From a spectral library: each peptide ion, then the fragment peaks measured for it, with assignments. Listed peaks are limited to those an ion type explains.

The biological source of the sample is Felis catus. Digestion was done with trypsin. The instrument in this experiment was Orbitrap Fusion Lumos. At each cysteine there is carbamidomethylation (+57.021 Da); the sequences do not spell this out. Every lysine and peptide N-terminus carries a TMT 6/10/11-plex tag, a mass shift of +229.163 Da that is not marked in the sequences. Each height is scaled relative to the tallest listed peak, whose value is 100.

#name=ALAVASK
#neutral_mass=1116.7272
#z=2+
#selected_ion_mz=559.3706
230.1697; 100 "tag ion",
273.2120; 25 "a1",
301.2068; 90 "b1",
376.2754; 32 "y1",
386.2961; 20 "a2",
414.2909; 71 "b2",
457.3328; 9 "a3",
463.3074; 40 "y2",
485.3281; 88 "b3",
534.3445; 89 "y3",
550.3649; 16 "precursor-H2O^2+",
556.4042; 9 "a4",
584.3967; 77 "b4",
633.4131; 70 "y4",
655.4334; 51 "b5",
704.4501; 74 "y5",
742.4646; 20 "b6",
817.5342; 68 "y6"
Probability correct: 99%